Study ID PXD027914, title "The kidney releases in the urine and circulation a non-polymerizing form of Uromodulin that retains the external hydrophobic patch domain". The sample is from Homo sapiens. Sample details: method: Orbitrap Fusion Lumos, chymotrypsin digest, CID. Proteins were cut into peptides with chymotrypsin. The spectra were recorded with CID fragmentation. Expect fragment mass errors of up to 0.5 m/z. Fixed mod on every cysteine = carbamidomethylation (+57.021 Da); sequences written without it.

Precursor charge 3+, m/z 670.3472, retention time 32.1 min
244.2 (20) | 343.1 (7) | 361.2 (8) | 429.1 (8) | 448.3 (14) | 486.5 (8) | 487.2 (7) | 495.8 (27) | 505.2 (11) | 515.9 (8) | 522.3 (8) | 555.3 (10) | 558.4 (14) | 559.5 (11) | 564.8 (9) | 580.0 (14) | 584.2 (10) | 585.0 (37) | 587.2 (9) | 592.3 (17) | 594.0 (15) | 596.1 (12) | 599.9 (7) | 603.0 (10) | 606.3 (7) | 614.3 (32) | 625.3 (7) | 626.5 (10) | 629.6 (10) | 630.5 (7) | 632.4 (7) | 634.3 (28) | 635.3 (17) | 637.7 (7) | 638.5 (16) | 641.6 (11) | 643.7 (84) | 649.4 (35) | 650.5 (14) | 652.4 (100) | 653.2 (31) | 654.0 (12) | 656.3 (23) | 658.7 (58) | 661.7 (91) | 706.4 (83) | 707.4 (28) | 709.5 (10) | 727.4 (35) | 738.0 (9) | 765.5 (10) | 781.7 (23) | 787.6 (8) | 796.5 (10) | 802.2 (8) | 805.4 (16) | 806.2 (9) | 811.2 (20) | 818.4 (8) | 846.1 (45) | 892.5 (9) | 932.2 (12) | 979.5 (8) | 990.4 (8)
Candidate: SSSSGRAIGGGLSSVGGGSSTIK - near certain
Mods: none | Chemical formula: C80H141N27O33 | Theoretical neutral mass: 2008.0185 Da | Error: +0.6 ppm | Intensity explained: 36% | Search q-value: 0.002 | Measured neutral mass: 2008.020 Da | Specificity: one end was not made by the enzyme
Explained peaks:
244.2 b3-18
343.1 y3-18
361.2 y3
448.3 y4
515.9 b12^2
592.3 y6
594.0 b14-18^2
603.0 b14^2
649.4 y7
650.5 y7 13C
652.4 b15^2
706.4 y8
707.4 y8 13C
709.5 b17^2
738.0 b18^2
781.7 b19^2
805.4 y9
806.2 y9 13C
892.5 y10
932.2 b22^2
979.5 y11